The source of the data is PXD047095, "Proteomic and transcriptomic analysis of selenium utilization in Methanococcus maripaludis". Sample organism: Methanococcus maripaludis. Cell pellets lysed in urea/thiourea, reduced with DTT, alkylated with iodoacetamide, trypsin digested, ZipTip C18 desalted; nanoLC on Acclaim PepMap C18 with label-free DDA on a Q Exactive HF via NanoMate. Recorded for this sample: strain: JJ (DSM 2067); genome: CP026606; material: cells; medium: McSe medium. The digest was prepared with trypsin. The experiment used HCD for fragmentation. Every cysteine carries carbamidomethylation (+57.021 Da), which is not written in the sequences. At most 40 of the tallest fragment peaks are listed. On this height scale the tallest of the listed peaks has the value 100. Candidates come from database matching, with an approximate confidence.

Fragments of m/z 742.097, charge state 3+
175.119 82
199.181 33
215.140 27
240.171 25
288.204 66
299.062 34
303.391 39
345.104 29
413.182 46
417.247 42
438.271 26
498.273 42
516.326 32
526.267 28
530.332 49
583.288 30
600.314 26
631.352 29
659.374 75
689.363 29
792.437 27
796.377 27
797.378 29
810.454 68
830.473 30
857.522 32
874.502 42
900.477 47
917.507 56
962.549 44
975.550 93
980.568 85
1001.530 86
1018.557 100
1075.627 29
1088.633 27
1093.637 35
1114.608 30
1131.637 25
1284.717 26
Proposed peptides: {"QPFGIGPIIGLITSK[Carbamyl]ELEIR": "fairly high, 90%"}
PTMs: carbamylation on K15 | Formula: C102H170N26O29 | Intensity explained: 67% | Bonds covered: 12 of 19 | Neutral mass: 2223.269 Da
Fragment assignments: 1018.56 y8, 1001.53 y8-NH3, 980.57 b10, 175.12 y1, 659.37 y5, 810.45 b8, 288.20 y2, 917.51 y7, 530.33 y4, 900.48 y7-NH3, 413.18 b4-NH3, 962.55 b10-H2O, 417.25 y3, 1093.64 b11, 830.47 y6, 1114.61 y9-NH3, 583.29 b6-NH3, 1075.63 b11-H2O, 526.27 b5-NH3, 792.44 b8-H2O, 215.14 int(IT), 600.31 b6, 1284.72 y11-NH3, 1131.64 y9